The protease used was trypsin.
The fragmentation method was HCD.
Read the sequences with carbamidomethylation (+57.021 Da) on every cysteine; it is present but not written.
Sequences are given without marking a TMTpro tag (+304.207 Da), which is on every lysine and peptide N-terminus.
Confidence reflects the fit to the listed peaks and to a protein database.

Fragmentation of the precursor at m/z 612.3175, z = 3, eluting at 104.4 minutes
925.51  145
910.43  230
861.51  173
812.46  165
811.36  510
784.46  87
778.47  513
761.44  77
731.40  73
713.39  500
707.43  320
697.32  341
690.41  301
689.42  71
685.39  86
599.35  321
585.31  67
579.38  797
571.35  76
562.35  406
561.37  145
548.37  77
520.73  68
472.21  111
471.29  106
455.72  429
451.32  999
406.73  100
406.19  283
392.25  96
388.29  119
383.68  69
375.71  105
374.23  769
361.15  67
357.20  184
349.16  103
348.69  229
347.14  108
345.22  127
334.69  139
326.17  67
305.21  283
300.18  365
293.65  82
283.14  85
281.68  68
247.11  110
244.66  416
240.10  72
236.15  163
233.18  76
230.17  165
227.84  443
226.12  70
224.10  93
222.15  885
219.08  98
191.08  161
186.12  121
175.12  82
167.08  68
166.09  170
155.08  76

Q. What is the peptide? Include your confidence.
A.
* S[Phospho]PQNVM[Oxidation]AQQK [99%]

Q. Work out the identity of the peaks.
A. 451.32 is y1; 579.38 is y2; 707.43 is y3; 778.47 is y4; 925.51 is y5; 472.21 is b1; 697.32 is b3; 811.36 is b4; 910.43 is b5; 561.37 is y2-H2O; 562.35 is y2-NH3; 281.68 is y2-NH3^2+; 689.42 is y3-H2O; 690.41 is y3-NH3; 761.44 is y4-NH3; 861.51 is y5-CH4SO; 471.29 is b2-H3PO4; 599.35 is b3-H3PO4; 713.39 is b4-H3PO4; 812.46 is b5-H3PO4; 191.08 is int. M[Oxidation]A-CO; 219.08 is int. M[Oxidation]A; 226.12 is int. PQ; 247.11 is int. VM[Oxidation]; 347.14 is int. M[Oxidation]AQ; 361.15 is int. NVM[Oxidation]; 305.21 is cleaved tag

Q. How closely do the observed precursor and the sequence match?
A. Calculated m/z: 612.3175; error: +0.1 ppm.

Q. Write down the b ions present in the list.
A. b1, b3, b4 and b5.

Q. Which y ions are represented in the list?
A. y1, y2, y3, y4 and y5.